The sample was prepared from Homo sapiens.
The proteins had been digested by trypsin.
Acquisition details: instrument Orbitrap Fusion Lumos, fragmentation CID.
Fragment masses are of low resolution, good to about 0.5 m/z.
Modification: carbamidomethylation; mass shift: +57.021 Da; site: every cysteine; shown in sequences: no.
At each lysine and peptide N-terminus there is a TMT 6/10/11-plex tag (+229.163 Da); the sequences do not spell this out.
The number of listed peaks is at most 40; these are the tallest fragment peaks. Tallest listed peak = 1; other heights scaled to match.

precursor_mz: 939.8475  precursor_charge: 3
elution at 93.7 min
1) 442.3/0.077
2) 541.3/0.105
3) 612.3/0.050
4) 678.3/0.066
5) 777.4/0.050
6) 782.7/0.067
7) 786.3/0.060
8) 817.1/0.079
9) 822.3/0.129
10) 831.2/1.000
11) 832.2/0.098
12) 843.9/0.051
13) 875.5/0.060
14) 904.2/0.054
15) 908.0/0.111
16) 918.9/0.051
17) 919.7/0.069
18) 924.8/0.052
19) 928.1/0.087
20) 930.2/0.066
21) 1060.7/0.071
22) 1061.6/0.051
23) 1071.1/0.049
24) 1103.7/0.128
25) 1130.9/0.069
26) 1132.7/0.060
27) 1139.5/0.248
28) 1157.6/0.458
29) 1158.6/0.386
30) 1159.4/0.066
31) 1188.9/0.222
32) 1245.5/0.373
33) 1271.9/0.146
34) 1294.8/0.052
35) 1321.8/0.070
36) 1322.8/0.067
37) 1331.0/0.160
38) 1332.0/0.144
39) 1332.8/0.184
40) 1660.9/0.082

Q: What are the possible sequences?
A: VLVATCTSANGKPPSVVSWETR
Certainty: 0.99

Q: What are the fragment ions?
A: 678.3 y5 | 1060.7 y9 | 1157.6 y10 | 786.3 y12++ | 843.9 y13++ | 1103.7 y18++ | 1188.9 y20++ | 1245.5 y21++ | 442.3 b2 | 541.3 b3 | 612.3 b4 | 1132.7 b9 | 1660.9 b12 | 831.2 b12++ | 928.1 b14++ | 1071.1 b17++ | 1271.9 b20++ | 918.9 b14-H2O++ | 822.3 b12-H2O++ or b12-NH3++ | 1139.5 y10-H2O or y19++ | 1158.6 y10 isotope

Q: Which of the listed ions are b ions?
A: b2, b3, b4, b9, b12, b14, b17 and b20.

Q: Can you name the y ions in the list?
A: y5, y9, y10, y12, y13, y18, y20 and y21.

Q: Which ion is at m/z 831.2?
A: The signal at m/z 831.2 is annotated b12++: the first 12 residues (VLVATCTSANGK), charge 2+.